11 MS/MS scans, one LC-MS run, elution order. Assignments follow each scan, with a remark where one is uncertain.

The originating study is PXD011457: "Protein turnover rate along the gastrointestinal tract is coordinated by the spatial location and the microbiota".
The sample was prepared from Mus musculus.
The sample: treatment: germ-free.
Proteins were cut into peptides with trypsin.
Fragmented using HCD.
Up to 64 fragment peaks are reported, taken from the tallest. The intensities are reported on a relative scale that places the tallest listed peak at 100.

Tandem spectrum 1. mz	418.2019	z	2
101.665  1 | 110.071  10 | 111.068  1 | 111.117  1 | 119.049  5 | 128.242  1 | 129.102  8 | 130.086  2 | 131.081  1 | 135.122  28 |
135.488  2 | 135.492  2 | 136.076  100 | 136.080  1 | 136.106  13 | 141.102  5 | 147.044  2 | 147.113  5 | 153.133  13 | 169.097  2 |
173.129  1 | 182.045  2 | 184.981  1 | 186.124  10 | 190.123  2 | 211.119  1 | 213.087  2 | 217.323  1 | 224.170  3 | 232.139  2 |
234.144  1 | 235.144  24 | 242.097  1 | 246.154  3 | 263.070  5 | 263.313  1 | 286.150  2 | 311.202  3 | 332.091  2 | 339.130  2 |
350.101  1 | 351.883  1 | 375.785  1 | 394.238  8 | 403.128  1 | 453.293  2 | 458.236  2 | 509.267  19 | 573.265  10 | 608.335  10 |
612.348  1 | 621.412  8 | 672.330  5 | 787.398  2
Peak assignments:
mz,ion
135.122,y1-H2O
136.076,imm. Y
136.106,y1-NH3
153.133,y1
224.170,y2
235.144,a2
263.070,internal-DM[Oxidation]
311.202,y3
332.091,internal-DM[Oxidation]S-H2O
350.101,internal-DM[Oxidation]S
394.238,y4-CH4SO
458.236,y4
509.267,y5-CH4SO
573.265,y5
608.335,y6-CH4SO
672.330,y6
Putative peptide: YVDM[Oxidation]SAK[Label:13C(6)]
Confidence: very strong
Share of listed intensity explained: 71% | Protein match: ATP synthase peripheral stalk subunit OSCP, mitochondrial (Atp5po, Q9DB20) | Observed mass: 834.389 Da

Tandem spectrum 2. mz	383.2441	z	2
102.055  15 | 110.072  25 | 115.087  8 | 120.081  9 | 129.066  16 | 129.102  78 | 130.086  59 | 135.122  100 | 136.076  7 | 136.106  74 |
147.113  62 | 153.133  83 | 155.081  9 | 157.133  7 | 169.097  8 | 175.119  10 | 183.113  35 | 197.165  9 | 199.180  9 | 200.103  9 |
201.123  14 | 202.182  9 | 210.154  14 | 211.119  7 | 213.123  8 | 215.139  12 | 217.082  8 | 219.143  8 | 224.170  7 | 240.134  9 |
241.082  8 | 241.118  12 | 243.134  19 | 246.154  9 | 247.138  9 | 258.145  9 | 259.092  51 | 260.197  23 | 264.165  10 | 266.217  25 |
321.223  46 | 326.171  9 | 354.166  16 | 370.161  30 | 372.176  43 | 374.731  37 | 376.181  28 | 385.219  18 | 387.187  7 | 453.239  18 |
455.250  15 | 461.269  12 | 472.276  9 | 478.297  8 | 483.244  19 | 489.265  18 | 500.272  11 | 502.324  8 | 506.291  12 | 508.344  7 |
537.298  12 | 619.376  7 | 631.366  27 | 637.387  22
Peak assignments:
mz,ion
102.055,a1
135.122,y1-H2O
136.106,y1-NH3
153.133,y1
215.139,a2
240.134,internal-ISG-H2O
243.134,b2
258.145,internal-ISG
266.217,y2
374.731,precursor-NH3++
472.276,a5
500.272,b5
Putative peptide: ELISGLK[Label:13C(6)]
Confidence: weak
Also possible: EILSGIK[Label:13C(6)] [weak]
Observed mass: 764.474 Da

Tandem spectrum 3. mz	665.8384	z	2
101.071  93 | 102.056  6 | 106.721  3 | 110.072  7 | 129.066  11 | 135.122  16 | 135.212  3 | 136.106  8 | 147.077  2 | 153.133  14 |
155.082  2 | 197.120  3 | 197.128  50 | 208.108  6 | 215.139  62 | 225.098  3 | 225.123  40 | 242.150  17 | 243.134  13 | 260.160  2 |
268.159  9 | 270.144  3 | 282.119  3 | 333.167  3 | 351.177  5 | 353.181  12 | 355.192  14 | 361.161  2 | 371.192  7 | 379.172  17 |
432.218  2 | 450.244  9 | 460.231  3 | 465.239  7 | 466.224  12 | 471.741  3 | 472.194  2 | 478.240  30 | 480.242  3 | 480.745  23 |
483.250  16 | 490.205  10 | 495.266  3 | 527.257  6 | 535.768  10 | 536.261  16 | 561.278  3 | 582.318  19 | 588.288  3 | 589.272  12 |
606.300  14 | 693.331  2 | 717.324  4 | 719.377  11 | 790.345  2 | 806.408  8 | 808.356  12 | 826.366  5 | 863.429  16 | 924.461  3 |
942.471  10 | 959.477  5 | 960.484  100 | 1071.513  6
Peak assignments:
mz,ion
101.071,imm. Q
102.056,a1
110.072,imm. H
135.122,y1-H2O
136.106,y1-NH3
153.133,y1
155.082,internal-PG
215.139,a2
225.098,internal-SH
225.123,b2-H2O
242.150,internal-LQ
243.134,b2
268.159,y2
282.119,internal-GSH
353.181,b3-H2O
355.192,y3
371.192,b3
379.172,internal-PGSH
432.218,y8++
465.239,y4-H2O
466.224,y4-NH3
471.741,y9-H2O++
478.240,internal-PGSHV
480.745,y9++
483.250,y4
535.768,y10-H2O++
536.261,y10-NH3++
582.318,y5
606.300,internal-PGSHVQ
719.377,y6
806.408,y7
863.429,y8
942.471,y9-H2O
960.484,y9
1071.513,y10-NH3
Putative peptide: ELQPGSHVQSDK[Label:13C(6)]
Confidence: very strong
Share of listed intensity explained: 78% | Protein match: Choline dehydrogenase, mitochondrial (Chdh, Q8BJ64) | Observed mass: 1329.662 Da

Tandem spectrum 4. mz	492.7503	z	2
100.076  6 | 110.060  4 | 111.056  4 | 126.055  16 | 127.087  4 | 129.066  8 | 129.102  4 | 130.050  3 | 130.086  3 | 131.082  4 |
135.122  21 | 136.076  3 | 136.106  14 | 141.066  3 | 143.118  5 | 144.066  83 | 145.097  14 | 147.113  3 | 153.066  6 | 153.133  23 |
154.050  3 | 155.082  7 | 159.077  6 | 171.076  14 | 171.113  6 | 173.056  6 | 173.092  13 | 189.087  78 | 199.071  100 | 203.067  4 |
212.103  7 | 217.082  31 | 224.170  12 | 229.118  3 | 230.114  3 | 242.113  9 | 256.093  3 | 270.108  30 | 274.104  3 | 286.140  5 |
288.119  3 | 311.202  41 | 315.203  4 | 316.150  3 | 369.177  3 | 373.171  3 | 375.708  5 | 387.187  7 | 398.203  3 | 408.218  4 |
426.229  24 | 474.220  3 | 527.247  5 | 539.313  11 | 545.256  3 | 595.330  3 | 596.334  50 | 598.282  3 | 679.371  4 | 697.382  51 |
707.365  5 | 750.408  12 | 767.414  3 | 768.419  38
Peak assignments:
mz,ion
131.082,internal-TG-CO
135.122,y1-H2O
136.106,y1-NH3
141.066,internal-TG-H2O
143.118,internal-GL-CO
145.097,internal-TA-CO
153.133,y1
155.082,internal-TA-H2O
159.077,internal-TG
171.113,internal-GL
173.092,internal-TA
189.087,a2
199.071,b2-H2O
203.067,internal-DS
212.103,internal-ATG-H2O
217.082,b2
224.170,y2
229.118,internal-LD
230.114,internal-ATG
256.093,internal-DSA-H2O
270.108,b3-H2O
274.104,internal-DSA
286.140,internal-GLD
288.119,b3
311.202,y3
316.150,internal-LDS
373.171,internal-GLDS
375.708,y8-H2O++
387.187,internal-TGLD
408.218,y4-H2O
426.229,y4
539.313,y5
596.334,y6
679.371,y7-H2O
697.382,y7
750.408,y8-H2O
768.419,y8
Putative peptide: DTATGLDSAK[Label:13C(6)]
Confidence: very strong
Share of listed intensity explained: 75% | Protein match: Aminopeptidase NAALADL1 (Naaladl1, Q7M758) | Observed mass: 983.486 Da

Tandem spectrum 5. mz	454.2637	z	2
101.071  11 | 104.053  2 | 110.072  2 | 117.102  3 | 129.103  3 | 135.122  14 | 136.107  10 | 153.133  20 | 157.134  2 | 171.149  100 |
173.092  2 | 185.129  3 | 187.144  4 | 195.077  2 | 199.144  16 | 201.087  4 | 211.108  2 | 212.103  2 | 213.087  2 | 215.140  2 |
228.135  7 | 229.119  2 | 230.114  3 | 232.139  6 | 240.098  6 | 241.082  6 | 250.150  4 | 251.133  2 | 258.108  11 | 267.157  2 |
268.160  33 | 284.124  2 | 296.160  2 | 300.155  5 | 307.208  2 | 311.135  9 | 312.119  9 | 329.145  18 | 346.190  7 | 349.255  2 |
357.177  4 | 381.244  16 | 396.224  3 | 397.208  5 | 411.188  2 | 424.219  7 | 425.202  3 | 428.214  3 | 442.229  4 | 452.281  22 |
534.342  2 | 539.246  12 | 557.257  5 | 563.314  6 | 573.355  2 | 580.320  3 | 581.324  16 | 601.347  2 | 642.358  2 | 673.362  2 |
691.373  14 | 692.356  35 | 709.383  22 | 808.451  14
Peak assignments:
mz,ion
101.071,imm. Q
135.122,y1-H2O
136.107,y1-NH3
153.133,y1
157.134,internal-AL-CO
171.149,a2
173.092,internal-EA-CO
185.129,internal-AL
199.144,b2
201.087,internal-EA
228.135,internal-VQ
229.119,internal-LD
230.114,internal-QE-CO
240.098,internal-QE-H2O
250.150,y2-H2O
251.133,y2-NH3
258.108,internal-QE
268.160,y2
300.155,internal-ALD
311.135,internal-QEA-H2O
329.145,internal-QEA
346.190,y6-H2O++
357.177,internal-VQE
381.244,y3
428.214,internal-VQEA
442.229,internal-QEAL
452.281,y4
563.314,y5-H2O
581.324,y5
691.373,y6-H2O
692.356,y6-NH3
709.383,y6
808.451,y7
Putative peptide: VVQEALDK[Label:13C(6)]
Confidence: very strong
Share of listed intensity explained: 82% | Observed mass: 906.513 Da

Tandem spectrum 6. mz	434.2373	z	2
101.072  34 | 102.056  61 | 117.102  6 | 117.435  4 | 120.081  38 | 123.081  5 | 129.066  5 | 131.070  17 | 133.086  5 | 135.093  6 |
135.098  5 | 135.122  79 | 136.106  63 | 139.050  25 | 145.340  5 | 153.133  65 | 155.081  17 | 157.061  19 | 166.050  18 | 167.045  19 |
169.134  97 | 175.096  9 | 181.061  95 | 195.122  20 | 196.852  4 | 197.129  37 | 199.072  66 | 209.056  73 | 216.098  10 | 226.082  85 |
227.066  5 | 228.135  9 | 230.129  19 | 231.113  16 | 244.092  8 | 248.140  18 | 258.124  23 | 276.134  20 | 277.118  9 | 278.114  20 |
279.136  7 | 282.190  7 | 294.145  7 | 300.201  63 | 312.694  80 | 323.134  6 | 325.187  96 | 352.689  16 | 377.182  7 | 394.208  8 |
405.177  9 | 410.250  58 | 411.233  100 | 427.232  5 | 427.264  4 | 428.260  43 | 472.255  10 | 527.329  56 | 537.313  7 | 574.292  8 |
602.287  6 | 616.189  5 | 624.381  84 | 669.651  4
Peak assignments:
mz,ion
101.072,imm. Q
102.056,a1
120.081,imm. F
135.122,y1-H2O
136.106,y1-NH3
153.133,y1
169.134,internal-PV-CO
197.129,internal-PV
216.098,a2
226.082,b2-H2O
227.066,b2-NH3
228.135,internal-VQ
244.092,b2
248.140,internal-QF-CO
276.134,internal-QF
282.190,y2-H2O
300.201,y2
312.694,y5++
323.134,b3-H2O
325.187,internal-PVQ
410.250,y3-H2O
411.233,y3-NH3
428.260,y3
472.255,internal-PVQF
527.329,y4
624.381,y5
Putative peptide: ENPVQFK[Label:13C(6)]
Confidence: very strong
Share of listed intensity explained: 67% | Protein match: Ezrin (Ezr, P26040) | Observed mass: 866.460 Da

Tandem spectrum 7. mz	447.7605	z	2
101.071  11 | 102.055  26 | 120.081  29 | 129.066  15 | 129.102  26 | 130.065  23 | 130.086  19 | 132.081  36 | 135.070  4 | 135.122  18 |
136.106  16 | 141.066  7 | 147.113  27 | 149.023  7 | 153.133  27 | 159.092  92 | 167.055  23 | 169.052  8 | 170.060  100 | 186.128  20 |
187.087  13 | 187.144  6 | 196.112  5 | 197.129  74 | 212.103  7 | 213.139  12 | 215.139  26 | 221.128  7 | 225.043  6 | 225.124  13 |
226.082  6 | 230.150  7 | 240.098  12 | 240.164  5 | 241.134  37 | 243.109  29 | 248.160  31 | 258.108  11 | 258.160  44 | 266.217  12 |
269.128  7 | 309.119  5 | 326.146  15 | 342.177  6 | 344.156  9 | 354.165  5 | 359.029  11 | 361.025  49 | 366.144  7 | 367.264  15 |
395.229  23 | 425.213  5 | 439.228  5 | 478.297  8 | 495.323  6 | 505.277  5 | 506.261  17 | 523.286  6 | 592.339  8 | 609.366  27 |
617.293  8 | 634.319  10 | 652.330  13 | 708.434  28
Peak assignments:
mz,ion
101.071,imm. Q
135.122,y1-H2O
136.106,y1-NH3
153.133,y1
159.092,imm. W
258.160,a2
266.217,y2
326.146,internal-NQT-H2O
342.177,internal-VNQ
344.156,internal-NQT
367.264,y3
478.297,y4-NH3
495.323,y4
592.339,y5-NH3
609.366,y5
708.434,y6
Putative peptide: WVNQTLK[Label:13C(6)]
Confidence: very strong
Share of listed intensity explained: 29% | Protein match: Plastin-1 (Pls1, Q3V0K9) | Observed mass: 893.506 Da

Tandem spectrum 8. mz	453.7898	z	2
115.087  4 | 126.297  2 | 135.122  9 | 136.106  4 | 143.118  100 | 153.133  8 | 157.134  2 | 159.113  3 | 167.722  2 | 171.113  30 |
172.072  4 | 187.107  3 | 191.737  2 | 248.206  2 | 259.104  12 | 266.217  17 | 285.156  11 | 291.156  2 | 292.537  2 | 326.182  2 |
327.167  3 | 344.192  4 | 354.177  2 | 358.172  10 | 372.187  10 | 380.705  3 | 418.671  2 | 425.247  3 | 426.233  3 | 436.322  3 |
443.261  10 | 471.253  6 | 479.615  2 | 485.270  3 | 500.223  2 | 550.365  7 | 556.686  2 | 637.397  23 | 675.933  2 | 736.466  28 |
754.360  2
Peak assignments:
mz,ion
135.122,y1-H2O
136.106,y1-NH3
143.118,a2
153.133,y1
159.113,internal-VS-CO
171.113,b2
172.072,internal-NG
187.107,internal-VS
248.206,y2-H2O
259.104,internal-SNG
266.217,y2
285.156,internal-NGI
358.172,internal-VSNG
372.187,internal-SNGI
436.322,y4
443.261,a5
471.253,b5
550.365,y5
637.397,y6
736.466,y7
Putative peptide: AVVSNGIIK[Label:13C(6)]
Confidence: very strong
Share of listed intensity explained: 85% | Protein match: Scavenger receptor cysteine-rich domain-containing protein DMBT1 (Dmbt1, Q60997) | Observed mass: 905.565 Da

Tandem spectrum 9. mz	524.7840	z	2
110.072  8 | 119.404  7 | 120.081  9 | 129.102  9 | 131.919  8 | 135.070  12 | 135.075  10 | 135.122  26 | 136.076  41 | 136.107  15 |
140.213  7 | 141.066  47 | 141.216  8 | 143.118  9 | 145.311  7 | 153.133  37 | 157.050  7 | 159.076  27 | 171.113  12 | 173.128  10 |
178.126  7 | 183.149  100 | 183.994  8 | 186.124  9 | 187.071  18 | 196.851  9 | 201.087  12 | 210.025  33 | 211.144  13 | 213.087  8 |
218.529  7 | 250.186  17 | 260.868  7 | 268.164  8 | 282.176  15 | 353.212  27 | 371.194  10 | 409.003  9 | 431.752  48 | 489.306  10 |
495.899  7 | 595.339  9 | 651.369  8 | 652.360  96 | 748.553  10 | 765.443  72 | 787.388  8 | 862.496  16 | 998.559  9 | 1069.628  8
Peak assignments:
mz,ion
135.122,y1-H2O
136.107,y1-NH3
143.118,internal-LG-CO
153.133,y1
159.076,a2
171.113,internal-LG
183.149,internal-PL-CO
187.071,b2
201.087,internal-EA
211.144,internal-PL
213.087,internal-DP
268.164,internal-PLG
282.176,y2
353.212,y3
371.194,internal-GLEA
431.752,y8++
595.339,y5
652.360,y6
765.443,y7
862.496,y8
Putative peptide: ADPLGLEAEK[Label:13C(6)]
Confidence: very strong
Share of listed intensity explained: 62% | Protein match: Cytosolic 10-formyltetrahydrofolate dehydrogenase (Aldh1l1, Q8R0Y6) | Observed mass: 1047.553 Da

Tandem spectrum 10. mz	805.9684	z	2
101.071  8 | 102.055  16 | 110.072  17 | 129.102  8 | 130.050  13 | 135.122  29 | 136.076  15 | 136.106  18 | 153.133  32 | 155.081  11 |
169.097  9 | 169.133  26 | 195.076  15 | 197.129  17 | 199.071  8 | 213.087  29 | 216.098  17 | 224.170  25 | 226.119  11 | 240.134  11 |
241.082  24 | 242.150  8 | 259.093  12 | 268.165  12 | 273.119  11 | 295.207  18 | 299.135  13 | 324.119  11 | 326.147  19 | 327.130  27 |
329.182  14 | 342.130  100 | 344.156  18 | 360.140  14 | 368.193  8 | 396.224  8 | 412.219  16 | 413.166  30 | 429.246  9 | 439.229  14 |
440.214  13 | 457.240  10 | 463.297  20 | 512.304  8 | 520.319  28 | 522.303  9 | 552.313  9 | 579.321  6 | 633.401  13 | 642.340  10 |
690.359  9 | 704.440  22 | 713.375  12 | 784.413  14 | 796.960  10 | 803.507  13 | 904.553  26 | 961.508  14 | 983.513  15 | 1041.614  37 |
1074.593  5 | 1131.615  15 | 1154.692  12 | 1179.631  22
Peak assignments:
mz,ion
101.071,a1
110.072,imm. H
135.122,y1-H2O
136.106,y1-NH3
153.133,y1
155.081,internal-GP
169.097,internal-PA
199.071,b2-NH3
216.098,b2
224.170,y2
226.119,internal-GPA
240.134,internal-PAA
242.150,internal-GAI
268.165,internal-LGP
273.119,b3
295.207,y3
326.147,b4-H2O
327.130,b4-NH3
329.182,internal-SGAI
344.156,b4
429.246,a5
439.229,b5-H2O
440.214,b5-NH3
457.240,b5
463.297,y5
512.304,y11-H2O++
520.319,y6
552.313,b6-H2O
633.401,y7
690.359,b7-NH3
704.440,y8
796.960,precursor-H2O++
803.507,y9
904.553,y10
961.508,b10-NH3
1041.614,y11
1074.593,b11-NH3
1131.615,b12-NH3
1154.692,y12
Putative peptide: QSGAIIHTVALGPAAAK[Label:13C(6)]
Confidence: very strong
Share of listed intensity explained: 57% | Protein match: Calcium-activated chloride channel regulator 1 (Clca1, Q9D7Z6) | Observed mass: 1609.922 Da

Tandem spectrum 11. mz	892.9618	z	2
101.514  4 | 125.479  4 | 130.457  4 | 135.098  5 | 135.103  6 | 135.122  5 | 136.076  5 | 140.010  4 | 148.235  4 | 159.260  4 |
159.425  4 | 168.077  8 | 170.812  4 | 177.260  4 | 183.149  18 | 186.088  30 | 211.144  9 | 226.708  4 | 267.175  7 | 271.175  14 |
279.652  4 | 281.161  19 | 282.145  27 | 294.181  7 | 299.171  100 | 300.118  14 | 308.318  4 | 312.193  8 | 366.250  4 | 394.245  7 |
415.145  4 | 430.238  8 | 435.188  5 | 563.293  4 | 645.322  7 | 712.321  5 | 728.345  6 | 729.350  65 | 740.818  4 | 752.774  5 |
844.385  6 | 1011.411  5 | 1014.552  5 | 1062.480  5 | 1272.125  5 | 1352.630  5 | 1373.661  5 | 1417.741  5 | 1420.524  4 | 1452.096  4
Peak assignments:
mz,ion
135.122,y1-H2O
136.076,imm. Y
168.077,b2-H2O
183.149,internal-LP-CO
186.088,b2
211.144,internal-LP
267.175,y2
271.175,a3
281.161,b3-H2O
282.145,b3-NH3
294.181,internal-PLT-H2O
299.171,b3
300.118,internal-DPS
312.193,internal-PLT
394.245,b4-H2O
415.145,internal-DPSD
430.238,y3
435.188,internal-TFAD
645.322,internal-PLTFAD
712.321,y6-NH3
729.350,y6
844.385,y7
1062.480,y9
1373.661,y12
Putative peptide: QGLLPLTFADPSDYNK[Label:13C(6)]
Confidence: very strong
Share of listed intensity explained: 77% | Protein match: Aconitate hydratase, mitochondrial (Aco2, Q99KI0) | Observed mass: 1783.909 Da